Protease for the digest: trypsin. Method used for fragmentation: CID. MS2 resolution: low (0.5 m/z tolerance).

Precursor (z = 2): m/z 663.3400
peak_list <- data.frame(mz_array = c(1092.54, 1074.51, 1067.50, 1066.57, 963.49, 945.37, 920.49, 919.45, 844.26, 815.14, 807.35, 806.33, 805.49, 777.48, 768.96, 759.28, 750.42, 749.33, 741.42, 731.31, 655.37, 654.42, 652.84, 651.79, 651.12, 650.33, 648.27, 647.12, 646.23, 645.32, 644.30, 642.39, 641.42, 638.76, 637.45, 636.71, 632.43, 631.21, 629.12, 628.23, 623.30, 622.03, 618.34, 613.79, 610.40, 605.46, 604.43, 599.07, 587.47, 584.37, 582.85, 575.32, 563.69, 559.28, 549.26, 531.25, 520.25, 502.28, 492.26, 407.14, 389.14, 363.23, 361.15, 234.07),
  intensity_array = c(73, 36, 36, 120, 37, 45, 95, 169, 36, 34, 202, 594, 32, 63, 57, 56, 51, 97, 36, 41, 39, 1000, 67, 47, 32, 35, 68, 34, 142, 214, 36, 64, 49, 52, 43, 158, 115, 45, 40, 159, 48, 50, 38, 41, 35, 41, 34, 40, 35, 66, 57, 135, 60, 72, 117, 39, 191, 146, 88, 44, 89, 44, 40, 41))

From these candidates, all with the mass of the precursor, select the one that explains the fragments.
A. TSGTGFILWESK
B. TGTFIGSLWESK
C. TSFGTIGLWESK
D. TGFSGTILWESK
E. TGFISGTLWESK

TGTFIGSLWESK, choice B. Count of matched b and y ions: 6 for A, 13 for B, 6 for C, 7 for D and 8 for E.

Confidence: confident
Assignments:
  654.42 parent-H2O^2
  806.33 y_7
  645.32 y_5-NH3
  807.35 y_7 M+1
  520.25 b_5
  919.45 y_8
  502.28 b_5-H2O
  575.32 y_10-H2O^2
  1066.57 y_9
  549.26 y_4
  749.33 y_6
  920.49 y_8 M+1
  389.14 b_4-H2O
  492.26 a_5
  1092.54 b_10
  559.28 b_6-H2O
  584.37 y_10^2
  777.48 b_8
  750.42 y_6 M+1
  363.23 y_3
  407.14 b_4
  731.31 y_6-H2O
  234.07 y_2
  531.25 y_4-H2O
  963.49 b_9
  644.30 y_5-H2O
  1074.51 b_10-H2O
  1067.50 y_9 M+1